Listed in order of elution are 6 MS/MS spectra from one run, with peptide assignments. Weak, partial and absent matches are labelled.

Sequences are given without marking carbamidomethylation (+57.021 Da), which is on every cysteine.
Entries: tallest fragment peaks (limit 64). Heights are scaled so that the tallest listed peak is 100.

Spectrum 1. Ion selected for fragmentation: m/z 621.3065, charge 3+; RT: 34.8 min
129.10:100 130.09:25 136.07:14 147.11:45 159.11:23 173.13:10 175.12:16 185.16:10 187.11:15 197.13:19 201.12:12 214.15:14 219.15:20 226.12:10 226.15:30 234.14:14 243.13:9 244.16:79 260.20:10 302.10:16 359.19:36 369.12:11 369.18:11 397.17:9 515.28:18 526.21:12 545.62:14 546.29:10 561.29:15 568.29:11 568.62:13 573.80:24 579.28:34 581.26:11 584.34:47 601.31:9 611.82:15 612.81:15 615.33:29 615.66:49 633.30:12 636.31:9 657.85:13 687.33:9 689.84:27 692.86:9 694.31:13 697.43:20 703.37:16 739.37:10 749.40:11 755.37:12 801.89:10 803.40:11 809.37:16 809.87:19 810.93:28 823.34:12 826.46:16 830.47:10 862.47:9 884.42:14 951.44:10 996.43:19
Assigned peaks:
147.11  y1 +K
244.16  y2 +P
359.19  y3 +D
573.80  y10²⁺
581.26  b10²⁺
809.37  b14²⁺
129.10  y1-H2O
130.09  y1-NH3
226.15  y2-H2O
809.87  b14²⁺ iso1
Rank 1: KEGREDGQFNIEVDPK as its M+1 isotope, probability 75%; something unlisted, probability 25%

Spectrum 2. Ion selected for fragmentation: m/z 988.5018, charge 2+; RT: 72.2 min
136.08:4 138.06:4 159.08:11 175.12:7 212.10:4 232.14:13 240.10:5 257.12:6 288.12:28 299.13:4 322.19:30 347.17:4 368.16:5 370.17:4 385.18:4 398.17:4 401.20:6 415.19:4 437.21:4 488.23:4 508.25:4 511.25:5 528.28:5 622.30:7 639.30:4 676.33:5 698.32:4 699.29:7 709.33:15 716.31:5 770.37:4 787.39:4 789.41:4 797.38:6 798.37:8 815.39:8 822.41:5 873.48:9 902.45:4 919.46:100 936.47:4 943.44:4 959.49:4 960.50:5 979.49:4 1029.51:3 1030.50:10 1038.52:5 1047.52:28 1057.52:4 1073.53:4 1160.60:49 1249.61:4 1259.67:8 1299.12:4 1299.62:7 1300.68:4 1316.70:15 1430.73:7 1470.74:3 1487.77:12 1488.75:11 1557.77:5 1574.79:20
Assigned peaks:
175.12  y1 +R
322.19  y2 +F
437.21  y3 +D
508.25  y4 +A
622.30  y5 +N
709.33  y6 +S
822.41  y7 +L
919.46  y8 +P
1047.52  y9 +Q
1160.60  y10 +L
1259.67  y11 +V
1316.70  y12 +G
1430.73  y13 +N
1487.77  y14 +G
1574.79  y15 +S
159.08  b2 +SA
288.12  b3 +E
401.20  b4 +I
488.23  b5 +S
815.39  b9
1029.51  y9-H2O
1030.50  y9-NH3
1470.74  y14-NH3
1557.77  y15-NH3
698.32  b8-H2O
699.29  b8-NH3
797.38  b9-H2O
798.37  b9-NH3
1038.52  b11-H2O
787.39  a9
979.49  precursor-NH3²⁺
Rank 1: SAEISGNGVLQPLSNADFR as its M+1 isotope, probability 99%
Species: Nasonia vitripennis
Order taken from the database: S1-A2

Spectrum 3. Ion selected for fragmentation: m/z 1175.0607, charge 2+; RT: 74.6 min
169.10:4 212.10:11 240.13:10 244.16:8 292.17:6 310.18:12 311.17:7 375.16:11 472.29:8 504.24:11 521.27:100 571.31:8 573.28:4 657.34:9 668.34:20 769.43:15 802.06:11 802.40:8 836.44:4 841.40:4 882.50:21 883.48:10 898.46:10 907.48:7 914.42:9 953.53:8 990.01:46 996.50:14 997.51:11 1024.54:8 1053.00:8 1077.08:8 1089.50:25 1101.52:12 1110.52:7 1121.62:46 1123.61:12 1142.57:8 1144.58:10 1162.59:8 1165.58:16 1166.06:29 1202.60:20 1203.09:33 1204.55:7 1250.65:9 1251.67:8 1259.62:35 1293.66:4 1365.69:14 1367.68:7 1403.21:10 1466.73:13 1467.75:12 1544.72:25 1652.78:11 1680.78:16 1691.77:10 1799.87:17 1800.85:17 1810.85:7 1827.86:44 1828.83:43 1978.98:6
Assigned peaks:
310.18  y2 +YK
521.27  y4 +PN
668.34  y5 +F
1089.50  y9
1204.55  y10 +N[+0.9840]
1544.72  y13 +PSR
1691.77  y14 +F
657.34  b6
1144.58  b10
1259.62  b11 +N[+0.9840]
1680.78  b15
1827.86  b16 +F
914.42  b16²⁺
1101.52  b19²⁺ +PNY
292.17  y2-H2O
504.24  y4-NH3
1810.85  b16-NH3
1652.78  a15
1166.06  precursor-NH3²⁺
375.16  int PNY
Rank 1: FPNGLQFPSRN[+0.9840]GNSYFPNYK as its M+1 isotope, probability 90%
Species: Nasonia vitripennis
Order taken from the database: F1-Q6, P8-R10, G12-Y15, P17-N18

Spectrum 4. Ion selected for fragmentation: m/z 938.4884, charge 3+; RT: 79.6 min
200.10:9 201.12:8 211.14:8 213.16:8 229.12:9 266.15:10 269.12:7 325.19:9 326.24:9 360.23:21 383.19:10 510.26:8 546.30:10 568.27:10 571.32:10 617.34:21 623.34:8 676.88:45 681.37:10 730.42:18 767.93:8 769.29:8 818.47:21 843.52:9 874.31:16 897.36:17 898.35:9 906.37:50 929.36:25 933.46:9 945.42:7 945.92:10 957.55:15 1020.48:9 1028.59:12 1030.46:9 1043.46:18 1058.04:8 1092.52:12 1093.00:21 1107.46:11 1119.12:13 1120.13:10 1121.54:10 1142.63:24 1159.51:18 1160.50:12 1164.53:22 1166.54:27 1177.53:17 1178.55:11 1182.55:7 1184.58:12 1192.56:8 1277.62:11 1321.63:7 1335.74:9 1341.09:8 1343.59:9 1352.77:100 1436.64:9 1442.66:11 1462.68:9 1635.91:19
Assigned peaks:
360.23  y3 +GKR
546.30  y5 +AD
617.34  y6 +A
730.42  y7 +I
843.52  y8 +L
957.55  y9 +N
1028.59  y10 +A
1142.63  y11 +N
1352.77  y13 +PI
676.88  y13²⁺
1635.91  y16 +PSV
818.47  y16²⁺
1058.04  y20²⁺
200.10  b2 +QA
1030.46  b10
1177.53  b11 +F
1335.74  y13-NH3
269.12  b3-H2O
383.19  b4-NH3
568.27  b6-NH3
681.37  b7-NH3
1159.51  b11-H2O
1160.50  b11-NH3
1343.59  b13-H2O
1442.66  b14-H2O
201.12  int SI
211.14  int PI
325.19  int PIN
510.26  int PINAN
Rank 1: QASIGQICDGFPSVPINANLIAADGKR as its M+1 isotope, probability 99%
Species: Nasonia vitripennis
Order taken from the database: Q1-A2, S3-I7, C8-G10, P12-V14, P15-I16, A23-D24, G25-R27

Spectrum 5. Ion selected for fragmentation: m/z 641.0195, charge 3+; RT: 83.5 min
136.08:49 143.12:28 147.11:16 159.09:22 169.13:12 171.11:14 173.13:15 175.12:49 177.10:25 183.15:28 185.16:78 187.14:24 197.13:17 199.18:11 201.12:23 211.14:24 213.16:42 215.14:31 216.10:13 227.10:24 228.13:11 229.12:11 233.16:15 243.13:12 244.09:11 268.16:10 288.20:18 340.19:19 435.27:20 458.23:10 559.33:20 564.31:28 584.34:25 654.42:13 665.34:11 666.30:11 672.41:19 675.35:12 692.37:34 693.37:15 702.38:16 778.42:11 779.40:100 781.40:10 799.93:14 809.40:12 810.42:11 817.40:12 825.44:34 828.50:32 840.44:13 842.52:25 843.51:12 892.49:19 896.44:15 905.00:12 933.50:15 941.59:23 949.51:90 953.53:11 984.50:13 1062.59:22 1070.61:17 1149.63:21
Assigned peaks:
175.12  y1 +R
288.20  y2 +L
435.27  y3 +F
564.31  y4 +E
692.37  y5 +Q
779.40  y6 +S
892.49  y7 +L
949.51  y8 +G
1062.59  y9 +L
1149.63  y10 +S
213.16  b2 +VI
675.35  y5-NH3
840.44  b8-H2O
953.53  b9-H2O
185.16  a2
458.23  int TLDQ
Rank 1: VITLDQTSLGLSQEFLR as its M+1 isotope, probability 99%
Order taken from the database: V1-I2, T3-T7

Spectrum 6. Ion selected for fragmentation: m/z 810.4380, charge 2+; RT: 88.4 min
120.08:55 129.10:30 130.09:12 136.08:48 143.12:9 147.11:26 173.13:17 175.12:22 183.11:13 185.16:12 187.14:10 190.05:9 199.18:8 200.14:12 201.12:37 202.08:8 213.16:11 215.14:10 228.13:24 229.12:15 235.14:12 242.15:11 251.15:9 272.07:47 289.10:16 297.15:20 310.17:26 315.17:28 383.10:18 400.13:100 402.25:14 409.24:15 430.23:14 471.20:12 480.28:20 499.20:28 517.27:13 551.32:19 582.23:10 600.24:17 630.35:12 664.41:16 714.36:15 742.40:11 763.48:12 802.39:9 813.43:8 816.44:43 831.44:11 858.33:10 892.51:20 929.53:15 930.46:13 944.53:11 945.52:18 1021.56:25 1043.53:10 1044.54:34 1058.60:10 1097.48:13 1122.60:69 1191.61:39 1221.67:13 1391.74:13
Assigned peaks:
175.12  y1 +R
402.25  y3 +VQ
517.27  y4 +D
630.35  y5 +I
816.44  y6 +W
929.53  y7 +I
1044.54  y8 +D
1191.61  y9 +F
1391.74  y11 +SL
228.13  b2 +IN
315.17  b3 +S
297.15  b3-H2O
200.14  a2
120.08  immonium F
Rank 1: INSLFDIWIDVQR as its M+1 isotope, probability 99%
Order taken from the database: I1-N2, V11-Q12

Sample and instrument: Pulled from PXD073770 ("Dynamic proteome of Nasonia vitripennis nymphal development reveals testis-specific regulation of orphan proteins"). Species sampled: Nasonia vitripennis. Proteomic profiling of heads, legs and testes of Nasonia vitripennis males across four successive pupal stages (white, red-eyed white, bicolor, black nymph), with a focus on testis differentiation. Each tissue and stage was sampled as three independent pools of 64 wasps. Protease for the digest: trypsin. The mass spectrometer was Q Exactive HF.